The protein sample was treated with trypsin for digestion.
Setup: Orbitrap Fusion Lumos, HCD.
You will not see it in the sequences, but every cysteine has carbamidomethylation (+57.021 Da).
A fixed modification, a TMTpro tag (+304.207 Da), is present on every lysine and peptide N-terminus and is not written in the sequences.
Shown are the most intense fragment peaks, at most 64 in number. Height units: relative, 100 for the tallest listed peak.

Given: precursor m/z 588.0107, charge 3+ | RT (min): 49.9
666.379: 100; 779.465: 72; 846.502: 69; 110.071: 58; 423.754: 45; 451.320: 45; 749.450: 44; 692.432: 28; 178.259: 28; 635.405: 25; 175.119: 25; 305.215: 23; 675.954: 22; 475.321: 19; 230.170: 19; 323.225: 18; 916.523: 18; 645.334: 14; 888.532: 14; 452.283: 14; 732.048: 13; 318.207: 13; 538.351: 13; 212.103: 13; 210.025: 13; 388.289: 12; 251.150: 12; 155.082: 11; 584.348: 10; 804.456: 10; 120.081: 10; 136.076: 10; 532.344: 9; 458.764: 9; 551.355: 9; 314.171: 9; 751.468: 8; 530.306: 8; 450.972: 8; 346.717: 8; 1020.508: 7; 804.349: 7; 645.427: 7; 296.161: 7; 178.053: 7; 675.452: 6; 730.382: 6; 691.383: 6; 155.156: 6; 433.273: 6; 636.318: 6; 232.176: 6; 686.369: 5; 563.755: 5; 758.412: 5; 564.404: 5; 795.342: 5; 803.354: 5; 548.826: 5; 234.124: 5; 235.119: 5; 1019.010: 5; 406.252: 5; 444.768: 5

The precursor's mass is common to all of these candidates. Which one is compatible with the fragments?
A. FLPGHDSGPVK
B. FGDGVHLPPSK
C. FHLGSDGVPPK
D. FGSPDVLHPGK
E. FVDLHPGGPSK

E (FVDLHPGGPSK).

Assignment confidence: very strong, 99%
Annotation: imm H = 110.071, imm F = 120.081, internal PG = 155.082, internal PGG = 212.103, internal HP = 235.119, internal LH = 251.150, tag ion = 305.215, y3++ = 318.207, y4++ = 346.717, y6++ = 423.754, y1 = 451.320, b1 = 452.283, b5++ = 458.764, y2 = 538.351, y8++ = 548.826, b2 = 551.355, y3 = 635.405, b3 = 666.379, y4 = 692.432, y5 = 749.450, a4 = 751.468, b4 = 779.465, y6 = 846.502, a5 = 888.532, b5 = 916.523